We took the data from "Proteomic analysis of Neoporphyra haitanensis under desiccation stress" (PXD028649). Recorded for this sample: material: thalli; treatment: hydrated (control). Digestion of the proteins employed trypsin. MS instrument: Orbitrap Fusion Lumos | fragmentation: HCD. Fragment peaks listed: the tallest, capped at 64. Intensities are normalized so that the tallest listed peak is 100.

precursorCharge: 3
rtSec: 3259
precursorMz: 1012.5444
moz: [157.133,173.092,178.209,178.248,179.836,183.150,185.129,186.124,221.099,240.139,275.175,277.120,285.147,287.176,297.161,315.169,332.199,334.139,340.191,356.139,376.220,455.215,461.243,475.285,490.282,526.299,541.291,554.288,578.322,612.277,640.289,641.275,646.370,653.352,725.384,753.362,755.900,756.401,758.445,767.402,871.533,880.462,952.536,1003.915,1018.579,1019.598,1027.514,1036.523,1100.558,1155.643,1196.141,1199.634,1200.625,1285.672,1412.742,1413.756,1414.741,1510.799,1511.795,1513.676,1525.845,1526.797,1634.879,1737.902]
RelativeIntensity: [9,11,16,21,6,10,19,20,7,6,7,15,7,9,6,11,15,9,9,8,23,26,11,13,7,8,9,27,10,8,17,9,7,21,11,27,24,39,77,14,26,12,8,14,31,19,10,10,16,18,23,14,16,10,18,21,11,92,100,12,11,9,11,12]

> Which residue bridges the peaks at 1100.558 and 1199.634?
The residue matching the gap of 99.076 is valine (V), residue mass 99.068.

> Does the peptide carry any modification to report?
No, nothing to report.

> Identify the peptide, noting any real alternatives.
1) IAFEGKPIEDVVNIPEEHFLPSVVTGAK (almost certain, 99%)

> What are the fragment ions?
| m/z | ion |
|---|---|
| 275.175 | y3 |
| 376.220 | y4 |
| 475.285 | y5 |
| 758.445 | y8 |
| 871.533 | y9 |
| 1018.579 | y10 |
| 1155.643 | y11 |
| 578.322 | y11(2+) |
| 1413.756 | y13 |
| 1510.799 | y14 |
| 755.900 | y14(2+) |
| 1737.902 | y16 |
| 185.129 | b2 |
| 332.199 | b3 |
| 461.243 | b4 |
| 1100.558 | b10 |
| 1199.634 | b11 |
| 1412.742 | b13 |
| 1525.845 | b14 |
| 315.169 | b6-17(2+) |
| 725.384 | b7-18 |
| 157.133 | a2 |
| 186.124 | internal GK |
| 277.120 | internal FE |
| 334.139 | internal FEG |
| 455.215 | internal PIED |
| 653.352 | internal PIEDVV |
| 753.362 | internal PEEHFL |
| 756.401 | y14(2+) iso1 |
| 1511.795 | y14 iso1 |

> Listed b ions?
b2, b3, b4, b10, b11, b13 and b14.

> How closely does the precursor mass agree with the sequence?
The calculated m/z equals 1012.5411; accordingly, the error equals +3.2 ppm.

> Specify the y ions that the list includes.
y3, y4, y5, y8, y9, y10, y11, y13, y14 and y16.

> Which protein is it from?
Glycerol-3-phosphate dehydrogenase [NAD(+)] (T1UMM2), residues 353 to 380.